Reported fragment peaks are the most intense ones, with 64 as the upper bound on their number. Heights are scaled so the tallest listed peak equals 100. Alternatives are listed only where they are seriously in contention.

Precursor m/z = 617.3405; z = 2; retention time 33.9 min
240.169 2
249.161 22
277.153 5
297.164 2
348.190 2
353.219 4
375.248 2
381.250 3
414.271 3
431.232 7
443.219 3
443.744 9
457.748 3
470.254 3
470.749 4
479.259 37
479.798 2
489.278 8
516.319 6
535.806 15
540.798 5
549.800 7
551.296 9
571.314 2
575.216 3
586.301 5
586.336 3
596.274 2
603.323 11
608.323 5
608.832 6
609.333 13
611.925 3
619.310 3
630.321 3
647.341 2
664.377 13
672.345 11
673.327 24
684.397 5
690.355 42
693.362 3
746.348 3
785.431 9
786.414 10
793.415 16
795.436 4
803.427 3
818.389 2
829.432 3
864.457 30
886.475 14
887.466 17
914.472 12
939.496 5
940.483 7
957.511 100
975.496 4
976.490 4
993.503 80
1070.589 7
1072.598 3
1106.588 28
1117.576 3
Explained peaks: 489.278 (y4+), 603.323 (y5+), 690.355 (y6+), 803.427 (y7+), 886.475 (y8+), 443.744 (y8++), 957.511 (y9+), 479.259 (y9++), 1070.589 (y10+), 535.806 (y10++), 277.153 (b2+), 348.190 (b3+), 431.232 (b4+), 586.301 (y5-NH3+), 672.345 (y6-H2O+), 673.327 (y6-NH3+), 785.431 (y7-H2O+), 786.414 (y7-NH3+), 939.496 (y9-H2O+), 940.483 (y9-NH3+), 470.254 (y9-H2O++), 470.749 (y9-NH3++), 249.161 (a2+), 608.323 (p-H2O++), 608.832 (p-NH3++), 381.250 (int IAT[-18.0106]L)
Candidate: YIAT[-18.0106]LSNSNIR
Conf.: 0.90
Other candidates: none
Mods: dehydration on T4
Formula: C54H88N16O17
Calculated monoisotopic mass: 1232.6513 Da
Precursor error: +12.2 ppm
Explained intensity: 54%
Bond coverage: 7 of 10
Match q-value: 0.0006
Neutral mass: 1232.666 Da

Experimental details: This sample is of Adineta vaga origin. The protein sample was treated with trypsin for digestion. The instrument was timsTOF Pro.